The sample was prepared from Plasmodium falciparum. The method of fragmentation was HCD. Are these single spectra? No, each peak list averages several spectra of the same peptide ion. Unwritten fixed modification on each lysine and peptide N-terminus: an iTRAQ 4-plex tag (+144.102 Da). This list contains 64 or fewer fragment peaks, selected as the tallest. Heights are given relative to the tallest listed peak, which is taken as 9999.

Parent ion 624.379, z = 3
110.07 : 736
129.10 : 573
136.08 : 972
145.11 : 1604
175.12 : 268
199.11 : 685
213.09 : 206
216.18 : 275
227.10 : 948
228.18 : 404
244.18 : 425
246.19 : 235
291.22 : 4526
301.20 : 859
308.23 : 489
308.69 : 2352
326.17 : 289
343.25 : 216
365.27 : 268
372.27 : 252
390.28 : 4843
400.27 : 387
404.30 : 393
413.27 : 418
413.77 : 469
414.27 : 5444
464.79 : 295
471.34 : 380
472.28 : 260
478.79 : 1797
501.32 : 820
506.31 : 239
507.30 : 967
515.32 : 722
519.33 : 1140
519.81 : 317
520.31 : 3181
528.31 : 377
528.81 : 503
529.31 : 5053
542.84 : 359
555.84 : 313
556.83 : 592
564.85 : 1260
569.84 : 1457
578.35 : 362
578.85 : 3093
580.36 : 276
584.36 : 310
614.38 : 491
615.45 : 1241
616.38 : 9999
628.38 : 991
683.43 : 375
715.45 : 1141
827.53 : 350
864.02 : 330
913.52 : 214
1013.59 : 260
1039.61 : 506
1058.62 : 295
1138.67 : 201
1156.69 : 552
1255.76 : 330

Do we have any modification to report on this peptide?
Negative.

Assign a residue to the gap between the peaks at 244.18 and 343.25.
A residue mass of 99.07, that of valine (V), matches the observed gap of 99.07.

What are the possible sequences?
VVKPDETVVPEVK
How sure: high, 99%
Not ruled out: nothing close

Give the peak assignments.
| m/z | ion |
|---|---|
| 616.38 | y(4) |
| 414.27 | b(5)++ |
| 529.31 | b(7)++ |
| 390.28 | y(2) |
| 291.22 | y(1) |
| 520.31 | b(7)-H2O++ |
| 578.85 | b(8)++ |
| 308.69 | y(4)++ |
| 478.79 | b(6)++ |
| 145.11 | intact tag |
| 569.84 | b(8)-H2O++ |
| 615.45 | b(3) |
| 715.45 | y(5) |
| 519.33 | y(3) |
| 628.38 | b(9)++ |
| 227.10 | internal PE |
| 501.32 | y(3)-H2O |
| 199.11 | internal PE-CO |
| 1156.69 | b(8) |
| 1039.61 | b(7)-H2O |
| 308.23 | b(3)++ |
| 244.18 | b(1) |
| 827.53 | b(5) |
| 1255.76 | b(9) |
| 584.36 | internal VKPD |
| 326.17 | internal VPE |
| 216.18 | a(1) |
| 372.27 | y(2)-H2O |
| 343.25 | b(2) |
| 213.09 | internal PD |
| 1138.67 | b(8)-H2O |

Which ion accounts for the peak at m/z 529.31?
m/z 529.31 is b(7)++: the first 7 residues (VVKPDET), charge 2+.

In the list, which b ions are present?
b1, b2, b3, b5, b6, b7, b8 and b9.

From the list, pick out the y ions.
y1, y2, y3, y4 and y5.